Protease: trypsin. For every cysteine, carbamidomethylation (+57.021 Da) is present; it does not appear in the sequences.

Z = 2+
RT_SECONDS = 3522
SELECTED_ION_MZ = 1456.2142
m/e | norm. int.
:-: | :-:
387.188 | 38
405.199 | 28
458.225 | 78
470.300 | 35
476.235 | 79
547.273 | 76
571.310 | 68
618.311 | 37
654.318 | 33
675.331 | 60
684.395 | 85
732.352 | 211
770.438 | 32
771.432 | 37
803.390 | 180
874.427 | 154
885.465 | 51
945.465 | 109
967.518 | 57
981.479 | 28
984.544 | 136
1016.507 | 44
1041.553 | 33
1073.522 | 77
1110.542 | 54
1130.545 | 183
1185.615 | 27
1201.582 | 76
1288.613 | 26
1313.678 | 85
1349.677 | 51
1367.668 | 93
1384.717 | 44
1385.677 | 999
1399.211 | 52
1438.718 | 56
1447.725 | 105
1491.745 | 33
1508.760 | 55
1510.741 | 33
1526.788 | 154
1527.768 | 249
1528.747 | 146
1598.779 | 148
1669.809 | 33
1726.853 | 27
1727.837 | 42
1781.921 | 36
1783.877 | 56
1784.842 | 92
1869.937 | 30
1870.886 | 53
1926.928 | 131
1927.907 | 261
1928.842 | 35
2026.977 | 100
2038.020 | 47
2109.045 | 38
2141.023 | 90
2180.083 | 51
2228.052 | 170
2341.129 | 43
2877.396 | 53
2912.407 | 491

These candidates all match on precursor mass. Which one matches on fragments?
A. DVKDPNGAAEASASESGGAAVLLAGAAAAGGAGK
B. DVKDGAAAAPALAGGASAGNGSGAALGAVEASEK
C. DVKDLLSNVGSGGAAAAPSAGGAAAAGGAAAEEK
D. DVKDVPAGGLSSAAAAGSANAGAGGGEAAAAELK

Answer: C (DVKDLLSNVGSGGAAAAPSAGGAAAAGGAAAEEK). Matched b and y ions by option: 1 for A, 1 for B, 40 for C and 1 for D.

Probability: 90%
Ions assigned:
- y_3, 405.199
- y_4, 476.235
- y_5, 547.273
- y_6, 618.311
- y_7, 675.331
- y_8, 732.352
- y_9, 803.390
- y_10, 874.427
- y_11, 945.465
- y_12, 1016.507
- y_13, 1073.522
- y_14, 1130.545
- y_15, 1201.582
- y_16, 1288.613
- y_17, 1385.677
- y_20, 1598.779
- y_21, 1669.809
- y_22, 1726.853
- y_23, 1783.877
- y_24, 1870.886
- y_25, 1927.907
- y_26, 2026.977
- y_27, 2141.023
- y_28, 2228.052
- y_29, 2341.129
- b_4, 458.225
- b_5, 571.310
- b_6, 684.395
- b_7, 771.432
- b_8, 885.465
- b_9, 984.544
- b_10, 1041.553
- b_12, 1185.615
- b_14, 1313.678
- b_15, 1384.717
- b_17, 1526.788
- b_20, 1781.921
- b_24, 2038.020
- b_25, 2109.045
- b_26, 2180.083
- y_3-H2O, 387.188
- b_9-NH3, 967.518
- b_15-NH3, 1367.668
- b_16-NH3, 1438.718
- b_17-H2O, 1508.760
- b_27-NH3(2+), 1110.542
- precursor-NH3(2+), 1447.725
- int. KDLL, 470.300